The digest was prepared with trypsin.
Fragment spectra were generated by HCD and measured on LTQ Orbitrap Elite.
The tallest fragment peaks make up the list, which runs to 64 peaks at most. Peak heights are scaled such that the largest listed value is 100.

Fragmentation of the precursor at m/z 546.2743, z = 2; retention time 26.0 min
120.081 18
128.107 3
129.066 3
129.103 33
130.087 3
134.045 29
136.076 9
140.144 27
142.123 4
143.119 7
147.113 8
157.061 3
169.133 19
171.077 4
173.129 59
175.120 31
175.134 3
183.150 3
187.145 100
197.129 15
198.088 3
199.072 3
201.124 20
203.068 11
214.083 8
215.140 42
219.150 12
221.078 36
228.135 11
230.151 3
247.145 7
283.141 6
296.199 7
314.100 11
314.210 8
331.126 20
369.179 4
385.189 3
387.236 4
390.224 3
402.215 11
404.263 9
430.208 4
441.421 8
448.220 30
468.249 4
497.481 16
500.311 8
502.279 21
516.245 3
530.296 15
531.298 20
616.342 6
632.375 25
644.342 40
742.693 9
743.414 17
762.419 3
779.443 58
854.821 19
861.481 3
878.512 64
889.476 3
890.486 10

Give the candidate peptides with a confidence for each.
KFGDPVVQSD
Reliability: 99%

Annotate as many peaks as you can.
* 120.081 = immonium F
* 134.045 = y1
* 203.068 = y2-H2O
* 221.078 = y2
* 296.199 = internal PVV
* 331.126 = y3-H2O
* 369.179 = internal GDPV
* 430.208 = b4-H2O
* 448.220 = b4
* 644.342 = b6
* 743.414 = b7

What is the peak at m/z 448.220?
The peak at m/z 448.220 is assigned to b4, which represents the first 4 residues (KFGD), charge 1+.